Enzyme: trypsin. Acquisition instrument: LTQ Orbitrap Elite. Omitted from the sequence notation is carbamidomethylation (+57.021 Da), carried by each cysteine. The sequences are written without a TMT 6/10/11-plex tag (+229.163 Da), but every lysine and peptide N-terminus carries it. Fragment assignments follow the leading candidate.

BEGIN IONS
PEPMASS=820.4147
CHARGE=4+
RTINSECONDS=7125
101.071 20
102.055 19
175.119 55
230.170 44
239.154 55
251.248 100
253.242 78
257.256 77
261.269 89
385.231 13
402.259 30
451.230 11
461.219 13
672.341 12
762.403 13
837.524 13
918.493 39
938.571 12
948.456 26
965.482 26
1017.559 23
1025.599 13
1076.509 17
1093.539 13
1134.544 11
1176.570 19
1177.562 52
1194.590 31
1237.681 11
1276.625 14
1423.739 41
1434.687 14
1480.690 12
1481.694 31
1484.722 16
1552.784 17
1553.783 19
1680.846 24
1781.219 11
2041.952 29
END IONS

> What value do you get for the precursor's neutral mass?
Multiplying (m/z − 1.00728) by 4 gives a neutral mass of 3277.630 Da.

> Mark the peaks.
175.12 y1 +R
402.26 y3 +AR
965.48 y8
1093.54 y9 +Q
1194.59 y10 +T
2041.95 y18
837.52 b3 +SKY
938.57 b4 +T
1025.60 b5 +S
1237.68 b7 +PD
1423.74 b9 +GE
1552.78 b10 +E
1680.85 b11 +Q
385.23 y3-NH3
672.34 y6-NH3
948.46 y8-NH3
1076.51 y9-NH3
1176.57 y10-H2O
1177.56 y10-NH3
1276.63 y11-NH3
1434.69 y13-NH3
101.07 imm Q
102.06 imm E
230.17 cleaved tag
1553.78 b10 iso1

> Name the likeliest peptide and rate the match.
SKYTSPDGEEQFSAVTQFEATDARR
Est. probability: 99%
Next best: none